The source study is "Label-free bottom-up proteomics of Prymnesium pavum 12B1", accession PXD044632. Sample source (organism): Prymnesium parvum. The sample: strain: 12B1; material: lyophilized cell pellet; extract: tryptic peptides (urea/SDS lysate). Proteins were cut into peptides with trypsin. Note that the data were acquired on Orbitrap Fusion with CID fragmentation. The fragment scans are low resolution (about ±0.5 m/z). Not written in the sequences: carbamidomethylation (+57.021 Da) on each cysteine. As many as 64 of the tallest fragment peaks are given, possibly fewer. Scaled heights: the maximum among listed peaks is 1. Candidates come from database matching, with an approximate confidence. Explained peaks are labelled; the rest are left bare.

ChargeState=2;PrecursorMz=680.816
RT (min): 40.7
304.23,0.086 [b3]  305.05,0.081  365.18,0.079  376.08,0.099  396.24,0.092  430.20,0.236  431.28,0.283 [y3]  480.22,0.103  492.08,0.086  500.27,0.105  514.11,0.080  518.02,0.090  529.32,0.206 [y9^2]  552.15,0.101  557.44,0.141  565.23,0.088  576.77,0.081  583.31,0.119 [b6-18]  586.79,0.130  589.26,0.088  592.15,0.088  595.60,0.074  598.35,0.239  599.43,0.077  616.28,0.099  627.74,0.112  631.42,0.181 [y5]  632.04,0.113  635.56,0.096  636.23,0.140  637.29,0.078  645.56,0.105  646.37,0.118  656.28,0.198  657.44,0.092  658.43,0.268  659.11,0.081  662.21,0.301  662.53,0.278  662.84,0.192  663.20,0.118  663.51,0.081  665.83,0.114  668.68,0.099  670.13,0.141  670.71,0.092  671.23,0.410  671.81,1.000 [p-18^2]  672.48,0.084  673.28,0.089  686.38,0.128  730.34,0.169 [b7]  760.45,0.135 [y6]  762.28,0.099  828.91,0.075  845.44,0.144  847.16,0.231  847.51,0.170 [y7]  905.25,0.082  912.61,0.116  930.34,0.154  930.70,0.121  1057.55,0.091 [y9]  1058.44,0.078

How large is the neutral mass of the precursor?
Result 1359.617 Da; calc: (m/z − 1.00728) × 2.

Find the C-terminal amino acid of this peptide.
R, arginine.

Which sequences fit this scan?
#1 STDPISEEAQQR (prob. 0.99)